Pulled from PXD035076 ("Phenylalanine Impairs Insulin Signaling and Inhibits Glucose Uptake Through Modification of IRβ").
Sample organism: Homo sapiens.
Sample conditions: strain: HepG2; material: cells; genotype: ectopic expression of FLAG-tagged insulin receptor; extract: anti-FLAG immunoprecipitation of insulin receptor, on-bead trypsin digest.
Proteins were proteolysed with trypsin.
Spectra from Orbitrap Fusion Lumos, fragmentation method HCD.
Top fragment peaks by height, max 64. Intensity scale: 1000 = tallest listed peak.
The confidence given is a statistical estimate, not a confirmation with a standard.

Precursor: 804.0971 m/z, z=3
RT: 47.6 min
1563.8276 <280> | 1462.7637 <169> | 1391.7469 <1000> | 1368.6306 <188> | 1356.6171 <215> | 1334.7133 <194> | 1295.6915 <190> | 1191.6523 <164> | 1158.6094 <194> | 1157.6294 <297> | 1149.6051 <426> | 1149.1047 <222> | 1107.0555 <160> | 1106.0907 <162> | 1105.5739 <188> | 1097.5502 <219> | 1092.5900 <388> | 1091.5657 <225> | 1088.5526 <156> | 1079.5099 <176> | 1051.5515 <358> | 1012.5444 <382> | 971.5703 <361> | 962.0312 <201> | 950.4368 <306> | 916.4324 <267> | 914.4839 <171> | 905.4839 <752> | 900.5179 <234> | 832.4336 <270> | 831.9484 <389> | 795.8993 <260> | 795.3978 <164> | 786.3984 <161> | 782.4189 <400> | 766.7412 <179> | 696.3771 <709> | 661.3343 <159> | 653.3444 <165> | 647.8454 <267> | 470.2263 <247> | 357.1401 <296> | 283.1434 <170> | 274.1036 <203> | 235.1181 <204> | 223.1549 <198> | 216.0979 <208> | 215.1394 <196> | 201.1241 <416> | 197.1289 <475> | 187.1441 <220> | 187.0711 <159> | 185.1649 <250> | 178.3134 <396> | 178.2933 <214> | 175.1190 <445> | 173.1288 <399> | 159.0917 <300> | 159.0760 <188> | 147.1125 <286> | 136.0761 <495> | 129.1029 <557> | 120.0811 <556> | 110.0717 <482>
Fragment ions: 175.1190 y(1) +R, 900.5179 y(9), 971.5703 y(10) +A, 1157.6294 y(11) +E(+57.02), 647.8454 y(12)++ +H, 1391.7469 y(13) +P, 696.3771 y(13)++, 1462.7637 y(14) +A, 1563.8276 y(15) +T, 782.4189 y(15)++, 831.9484 y(16)++ +V, 905.4839 y(17)++ +F, 962.0312 y(18)++ +I, 1012.5444 y(19)++ +T, 1105.5739 y(21)++ +GE, 1149.1047 y(22)++ +S, 201.1241 b(2) +IS, 470.2263 b(5)-H2O, 173.1288 a(2), 159.0760 int GE-CO, 187.0711 int GE, 187.1441 int TI-CO, 197.1289 int TI-H2O, 215.1394 int TI, 235.1181 int PH, 274.1036 int SGE, 110.0717 immonium H, 120.0811 immonium F, 1149.6051 y(22)++ 13C
First choice: ISGETIFVTAPHE(+57.02)ATAGIIGVNR (prob. 80%); else ISGETIFVTAPH(+57.02)EATAGIIGVNR (prob. 5%)
Protein match: Clathrin heavy chain 1 (CLTC, Q00610)
Position in protein: 298-320
Neutral mass: 2409.269 Da